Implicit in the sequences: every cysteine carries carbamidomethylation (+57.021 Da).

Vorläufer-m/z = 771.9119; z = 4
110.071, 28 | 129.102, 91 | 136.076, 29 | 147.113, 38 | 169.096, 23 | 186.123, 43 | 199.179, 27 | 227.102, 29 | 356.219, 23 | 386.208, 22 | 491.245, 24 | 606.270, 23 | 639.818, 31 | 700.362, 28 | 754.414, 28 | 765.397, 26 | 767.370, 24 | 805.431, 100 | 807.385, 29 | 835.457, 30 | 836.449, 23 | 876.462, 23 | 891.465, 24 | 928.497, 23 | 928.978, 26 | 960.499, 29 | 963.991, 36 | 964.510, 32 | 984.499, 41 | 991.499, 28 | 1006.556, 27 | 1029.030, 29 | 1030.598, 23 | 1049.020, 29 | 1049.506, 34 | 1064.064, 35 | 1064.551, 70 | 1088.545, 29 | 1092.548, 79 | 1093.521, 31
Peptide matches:
- SKPELPPGLSPEATAPITASRPEGGEPALSK [60%]
Marked peaks:
| m/z | ion |
|---|---|
| 129.102 | y1-H2O |
| 147.113 | y1 |
| 700.362 | y14²⁺ |
| 805.431 | y16²⁺ |
| 891.465 | y18²⁺ |
| 964.510 | b20-NH3²⁺ |
| 984.499 | y10 |
| 1006.556 | b10 |

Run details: Organism: Bos taurus. Recorded for this sample: strain: Holstein; material: rumen epithelium. Cleavage enzyme: trypsin. Acquired on Q Exactive HF with HCD.